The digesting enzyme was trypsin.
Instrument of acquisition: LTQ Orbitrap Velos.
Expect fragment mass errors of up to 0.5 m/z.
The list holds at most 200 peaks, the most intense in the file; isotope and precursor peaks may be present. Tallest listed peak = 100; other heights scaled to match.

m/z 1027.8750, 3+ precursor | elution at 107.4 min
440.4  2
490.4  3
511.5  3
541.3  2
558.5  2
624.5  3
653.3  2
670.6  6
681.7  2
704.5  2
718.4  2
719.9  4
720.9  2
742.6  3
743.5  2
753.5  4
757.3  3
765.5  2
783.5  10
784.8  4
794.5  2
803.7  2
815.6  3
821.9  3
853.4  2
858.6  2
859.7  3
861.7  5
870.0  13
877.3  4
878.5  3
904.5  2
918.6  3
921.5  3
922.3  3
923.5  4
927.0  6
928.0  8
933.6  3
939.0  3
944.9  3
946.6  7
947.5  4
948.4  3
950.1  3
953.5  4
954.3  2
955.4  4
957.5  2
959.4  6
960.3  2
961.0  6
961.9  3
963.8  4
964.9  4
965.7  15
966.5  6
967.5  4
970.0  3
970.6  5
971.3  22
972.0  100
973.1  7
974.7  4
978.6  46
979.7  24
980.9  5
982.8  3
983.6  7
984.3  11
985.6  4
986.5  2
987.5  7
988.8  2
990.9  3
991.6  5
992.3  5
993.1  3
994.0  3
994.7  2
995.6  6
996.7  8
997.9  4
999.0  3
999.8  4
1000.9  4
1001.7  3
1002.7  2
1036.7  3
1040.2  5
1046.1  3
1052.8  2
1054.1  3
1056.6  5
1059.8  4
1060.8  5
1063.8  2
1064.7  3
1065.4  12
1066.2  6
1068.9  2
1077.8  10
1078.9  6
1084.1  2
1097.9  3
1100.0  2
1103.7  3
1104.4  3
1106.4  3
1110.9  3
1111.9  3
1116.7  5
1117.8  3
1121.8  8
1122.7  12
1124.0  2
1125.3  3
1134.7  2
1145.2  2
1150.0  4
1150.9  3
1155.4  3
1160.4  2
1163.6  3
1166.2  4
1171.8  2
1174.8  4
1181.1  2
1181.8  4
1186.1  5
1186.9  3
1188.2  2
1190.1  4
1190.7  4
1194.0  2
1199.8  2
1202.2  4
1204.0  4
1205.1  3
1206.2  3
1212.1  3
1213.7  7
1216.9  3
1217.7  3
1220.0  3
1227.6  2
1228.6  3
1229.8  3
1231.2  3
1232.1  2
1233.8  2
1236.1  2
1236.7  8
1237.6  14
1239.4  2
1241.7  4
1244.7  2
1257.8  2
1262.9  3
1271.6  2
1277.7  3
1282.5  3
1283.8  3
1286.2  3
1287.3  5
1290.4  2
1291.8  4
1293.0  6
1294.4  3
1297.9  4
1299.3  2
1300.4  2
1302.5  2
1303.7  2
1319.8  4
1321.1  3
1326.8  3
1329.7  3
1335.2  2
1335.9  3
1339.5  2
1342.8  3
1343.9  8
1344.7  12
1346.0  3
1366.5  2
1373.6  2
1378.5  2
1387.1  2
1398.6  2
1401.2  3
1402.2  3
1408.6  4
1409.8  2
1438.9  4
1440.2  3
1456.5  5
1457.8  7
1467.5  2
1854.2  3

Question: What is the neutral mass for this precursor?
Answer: The calculation (m/z − 1.00728) × 3 returns 3080.603 Da.

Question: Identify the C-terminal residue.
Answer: K (lysine).

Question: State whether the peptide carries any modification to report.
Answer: No modification to report.

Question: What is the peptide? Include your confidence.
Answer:
1. GIPKDVTELYLDGNQFTLVPKELSNYK, 99%

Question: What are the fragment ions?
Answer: {"624.5": "y5", "753.5": "y6", "971.3": "y25^3+", "978.6": "y8", "979.7": "y8 13C", "1065.4": "y18^2+", "1077.8": "y9", "1078.9": "y9 13C", "1116.7": "b10", "1117.8": "b10 13C", "1121.8": "y19^2+", "1190.7": "y10", "1291.8": "y11", "1344.7": "b12", "1438.9": "y12"}

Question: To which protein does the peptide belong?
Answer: Slit homolog 2 protein (SLIT2, A0A8V0Y6V4), residues 746 to 772 (shared; other genes: 2).

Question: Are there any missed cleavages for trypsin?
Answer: Missed sites: 2, after K4 and K21.

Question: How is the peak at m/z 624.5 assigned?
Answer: m/z 624.5 is identified as y5, representing the last 5 residues (LSNYK), charge 1+.